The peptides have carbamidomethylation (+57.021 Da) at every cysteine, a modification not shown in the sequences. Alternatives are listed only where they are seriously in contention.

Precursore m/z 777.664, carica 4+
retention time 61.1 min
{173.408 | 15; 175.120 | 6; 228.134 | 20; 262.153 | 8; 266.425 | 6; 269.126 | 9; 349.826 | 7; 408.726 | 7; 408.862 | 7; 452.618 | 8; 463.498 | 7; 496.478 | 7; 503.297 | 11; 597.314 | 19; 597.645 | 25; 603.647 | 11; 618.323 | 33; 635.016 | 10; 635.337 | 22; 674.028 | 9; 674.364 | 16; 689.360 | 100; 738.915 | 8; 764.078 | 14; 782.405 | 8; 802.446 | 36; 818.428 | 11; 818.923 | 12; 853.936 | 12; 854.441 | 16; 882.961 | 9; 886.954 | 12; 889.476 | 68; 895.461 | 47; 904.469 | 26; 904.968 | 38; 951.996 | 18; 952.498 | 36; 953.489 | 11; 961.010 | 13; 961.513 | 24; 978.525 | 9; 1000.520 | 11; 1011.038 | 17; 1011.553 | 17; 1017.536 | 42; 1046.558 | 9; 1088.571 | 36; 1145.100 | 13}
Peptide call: VQLNVEEVRNPELDATLVAQSIADQISR (0.99)
PTMs: none; Formula: C132H223N39O47; Calculated mass: 3106.6259 Da; Share of listed intensity explained: 68%; Backbone bonds with an ion: 14 of 27; Protein's organism: Ferrimicrobium acidiphilum; Precursor neutral mass: 3106.627 Da; Stretches of unproven order: V1-Q2, L3-D14, Q25-I26
Marked peaks:
175.120: y1
228.134: b2
262.153: y2
503.297: y4
618.323: y5
689.360: y6
802.446: y7
818.428: b14++
818.923: b14++ M+1
853.936: b15++
854.441: b15++ M+1
889.476: y8
895.461: b16-H2O++
904.469: b16++
904.968: b16++ M+1
951.996: b17-H2O++
952.498: b17-NH3++
961.010: b17++
961.513: b17++ M+1
1000.520: y9-NH3
1017.536: y9
1088.571: y10
1145.100: b21-NH3++

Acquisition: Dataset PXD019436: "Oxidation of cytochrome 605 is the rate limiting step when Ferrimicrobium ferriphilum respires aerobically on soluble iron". organism=Ferrimicrobium acidiphilum DSM 19497. Recorded for this sample: strain: DSM 19497; material: cells. Peptides were produced with trypsin as the protease. Measured on Orbitrap Fusion (HCD).